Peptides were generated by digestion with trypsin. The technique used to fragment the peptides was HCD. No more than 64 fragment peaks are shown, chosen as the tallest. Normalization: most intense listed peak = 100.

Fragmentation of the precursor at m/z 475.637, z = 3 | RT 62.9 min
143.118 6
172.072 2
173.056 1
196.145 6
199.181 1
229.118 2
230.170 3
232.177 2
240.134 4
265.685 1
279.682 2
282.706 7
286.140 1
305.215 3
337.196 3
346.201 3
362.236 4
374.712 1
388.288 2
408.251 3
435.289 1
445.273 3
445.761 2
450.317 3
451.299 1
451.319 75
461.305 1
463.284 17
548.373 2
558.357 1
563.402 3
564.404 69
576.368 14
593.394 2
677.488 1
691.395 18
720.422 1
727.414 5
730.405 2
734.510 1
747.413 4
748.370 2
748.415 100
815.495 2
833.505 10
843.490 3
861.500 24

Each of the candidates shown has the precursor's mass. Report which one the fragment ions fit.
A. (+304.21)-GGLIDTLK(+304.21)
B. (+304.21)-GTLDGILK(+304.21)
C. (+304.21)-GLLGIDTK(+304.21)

Candidate B: (+304.21)-GTLDGILK(+304.21). Matched ions (b and y): 5 for A, 11 for B and 2 for C.

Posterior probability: 0.99
Matched peaks:
- 173.056: internal DG
- 229.118: internal LD
- 282.706: y2^2
- 286.140: internal LDG
- 305.215: whole tag
- 362.236: b1
- 435.289: a2
- 445.273: b2-H2O
- 451.319: y1
- 463.284: b2
- 548.373: a3
- 558.357: b3-H2O
- 564.404: y2
- 576.368: b3
- 677.488: y3
- 691.395: b4
- 720.422: a5
- 730.405: b5-H2O
- 734.510: y4
- 748.415: b5
- 833.505: a6
- 843.490: b6-H2O
- 861.500: b6